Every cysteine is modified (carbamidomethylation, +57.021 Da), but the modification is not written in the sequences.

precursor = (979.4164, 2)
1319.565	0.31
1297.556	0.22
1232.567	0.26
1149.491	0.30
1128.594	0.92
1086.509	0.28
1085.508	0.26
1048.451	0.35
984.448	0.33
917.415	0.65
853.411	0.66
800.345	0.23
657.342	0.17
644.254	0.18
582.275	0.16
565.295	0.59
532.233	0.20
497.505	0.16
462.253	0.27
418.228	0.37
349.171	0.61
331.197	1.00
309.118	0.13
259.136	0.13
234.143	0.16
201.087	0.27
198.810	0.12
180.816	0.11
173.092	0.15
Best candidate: AETGSESFTMGM[Oxidation]NHLSDK
Estimated confidence: 90%
Modified residues: oxidation on M12
Mass error: -0.6 ppm
Intensity explained: 50%
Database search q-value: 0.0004
Protein: Cystein proteinase inhibitor protein salarin (salarin, Q70SU8)
Position in protein: 235-252
Observed mass: 1956.818 Da
Residues the ladder does not order: A1-E2, T3-G4, S5-F8, G11-H14, S16-K18
Ions assigned:
| m/z | ion |
|---|---|
| 173.092 | a2 |
| 201.087 | b2 |
| 349.171 | y3 |
| 462.253 | y4 |
| 644.254 | b7-H2O |
| 800.345 | y14 2+ |
| 853.411 | y8-CH4SO |
| 917.415 | y8 |
| 984.448 | y9-CH4SO |
| 1048.451 | y9 |
| 1085.508 | y10-CH4SO |
| 1086.509 | y10-CH4SO isotope |
| 1149.491 | y10 |
| 1232.567 | y11-CH4SO |

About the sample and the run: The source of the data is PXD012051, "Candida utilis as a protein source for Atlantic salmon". The sample was sourced from Salmo salar. Conditions of this sample: material: blood plasma. The enzyme used for digestion was trypsin. MS used: Q Exactive.